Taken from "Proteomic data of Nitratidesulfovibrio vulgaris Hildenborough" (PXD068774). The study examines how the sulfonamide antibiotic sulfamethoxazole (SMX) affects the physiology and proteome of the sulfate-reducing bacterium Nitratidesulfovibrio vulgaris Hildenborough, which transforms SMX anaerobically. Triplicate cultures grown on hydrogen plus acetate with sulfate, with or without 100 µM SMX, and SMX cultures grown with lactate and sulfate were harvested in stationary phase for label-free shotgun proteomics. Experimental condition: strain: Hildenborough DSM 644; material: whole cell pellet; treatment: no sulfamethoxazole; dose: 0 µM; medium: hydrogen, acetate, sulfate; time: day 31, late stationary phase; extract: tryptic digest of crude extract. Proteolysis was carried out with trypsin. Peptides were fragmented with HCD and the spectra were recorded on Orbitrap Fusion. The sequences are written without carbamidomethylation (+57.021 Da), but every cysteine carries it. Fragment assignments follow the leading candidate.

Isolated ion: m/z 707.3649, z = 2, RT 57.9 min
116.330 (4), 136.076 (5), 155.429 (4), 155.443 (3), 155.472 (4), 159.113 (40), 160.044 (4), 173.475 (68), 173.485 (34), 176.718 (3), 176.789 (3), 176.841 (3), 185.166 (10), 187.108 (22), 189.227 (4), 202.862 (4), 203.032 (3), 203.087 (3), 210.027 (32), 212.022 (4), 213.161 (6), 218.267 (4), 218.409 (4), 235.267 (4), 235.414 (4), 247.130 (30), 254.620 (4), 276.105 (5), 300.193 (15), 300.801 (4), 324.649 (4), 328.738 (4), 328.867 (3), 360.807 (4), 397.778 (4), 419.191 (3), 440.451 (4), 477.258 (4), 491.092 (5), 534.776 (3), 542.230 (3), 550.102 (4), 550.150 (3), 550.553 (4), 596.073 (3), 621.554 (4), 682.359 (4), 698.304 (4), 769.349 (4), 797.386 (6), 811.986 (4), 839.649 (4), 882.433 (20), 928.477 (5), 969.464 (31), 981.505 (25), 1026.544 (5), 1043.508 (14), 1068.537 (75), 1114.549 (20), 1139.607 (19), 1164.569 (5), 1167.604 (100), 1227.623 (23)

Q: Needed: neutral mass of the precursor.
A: 1412.715 Da, which is the difference m/z − 1.00728 multiplied by 2.

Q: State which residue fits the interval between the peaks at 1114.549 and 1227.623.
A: Gap 113.074: leucine or isoleucine (L/I), residue mass 113.084.

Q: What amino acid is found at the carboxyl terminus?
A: Aspartate, i.e. D.

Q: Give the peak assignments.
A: 247.130 = y2 +ID; 928.477 = y8; 1043.508 = y9 +D; 1114.549 = y10 +A; 1227.623 = y11 +L; 187.108 = b2 +SV; 300.193 = b3 +L; 969.464 = b9; 1068.537 = b10 +V; 534.776 = b10++; 1167.604 = b11 +V; 159.113 = a2; 1139.607 = a11; 185.166 = internal VL-CO; 213.161 = internal VL

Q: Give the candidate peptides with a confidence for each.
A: SVLADDRPDVVID 99%